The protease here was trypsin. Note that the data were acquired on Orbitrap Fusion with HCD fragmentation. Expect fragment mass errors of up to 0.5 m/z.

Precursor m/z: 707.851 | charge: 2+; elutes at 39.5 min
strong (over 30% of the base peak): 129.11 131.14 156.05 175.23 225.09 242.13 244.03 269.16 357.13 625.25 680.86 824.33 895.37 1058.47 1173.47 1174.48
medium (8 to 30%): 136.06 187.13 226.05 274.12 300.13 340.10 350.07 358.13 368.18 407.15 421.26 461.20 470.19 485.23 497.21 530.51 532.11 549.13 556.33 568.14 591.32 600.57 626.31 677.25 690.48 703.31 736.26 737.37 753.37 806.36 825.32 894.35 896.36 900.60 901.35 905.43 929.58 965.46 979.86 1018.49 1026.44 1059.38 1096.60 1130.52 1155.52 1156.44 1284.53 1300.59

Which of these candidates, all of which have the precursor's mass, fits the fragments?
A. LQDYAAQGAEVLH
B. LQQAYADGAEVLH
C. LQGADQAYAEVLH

A fits best. Ion types: b and y; matched: 14 for A, 8 for B and 8 for C.

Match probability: 99%
Peak identities: imm Y = 136.06, y1 = 156.05, b2-17 = 225.09, b2 = 242.13, y2 = 269.16, b3-17 = 340.10, b3 = 357.13, b3 isotope = 358.13, y3 = 368.18, y4 = 497.21, y5 = 568.14, b5 = 591.32, y6 = 625.25, y6 isotope = 626.31, y7 = 753.37, y8-18 = 806.36, y8 = 824.33, y8 isotope = 825.32, y9 = 895.37, y9 isotope = 896.36, b9-17 = 901.35, y10 = 1058.47, y10 isotope = 1059.38, y11-18 = 1155.52, y11 = 1173.47, y11 isotope = 1174.48, y12-17 = 1284.53